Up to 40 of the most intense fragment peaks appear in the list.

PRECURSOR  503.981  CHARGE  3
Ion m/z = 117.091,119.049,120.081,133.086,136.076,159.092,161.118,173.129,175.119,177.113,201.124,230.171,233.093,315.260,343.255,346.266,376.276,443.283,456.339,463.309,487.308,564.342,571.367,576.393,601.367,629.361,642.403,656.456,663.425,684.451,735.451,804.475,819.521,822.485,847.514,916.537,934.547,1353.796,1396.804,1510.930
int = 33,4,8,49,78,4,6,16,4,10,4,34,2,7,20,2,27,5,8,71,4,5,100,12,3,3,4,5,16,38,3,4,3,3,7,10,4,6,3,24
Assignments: 376.28 [y1]; 463.31 [y2]; 576.39 [y3]; 663.43 [y4]; 343.26 [b1]; 456.34 [b2]; 571.37 [b3]; 684.45 [b4]; 847.51 [b5]; 934.55 [b6]; 916.54 [b6-H2O]; 315.26 [a1]; 656.46 [a4]; 819.52 [a5]; 173.13 [internal SL-CO]; 201.12 [internal SL]; 136.08 [immonium Y]; 230.17 [intact tag]
Candidate peptides:
#1 [TMT6plex]-ILDLYSLSK[TMT6plex]: 99%
Mods: a TMT 6/10/11-plex tag on the N-terminus and a TMT 6/10/11-plex tag on K9
Formula: C65[13C]8H122N12[15N]2O19
Theoretical neutral mass: 1508.9220 Da
Explained intensity: 71%
Measured neutral mass: 1508.921 Da

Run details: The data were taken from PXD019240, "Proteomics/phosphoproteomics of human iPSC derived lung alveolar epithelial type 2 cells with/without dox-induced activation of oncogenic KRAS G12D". Origin (species): Homo sapiens. Digestion of the proteins employed trypsin. What were the spectra measured on? Q Exactive HF-X. Charge deconvolution was applied to those fragments whose charge was readable.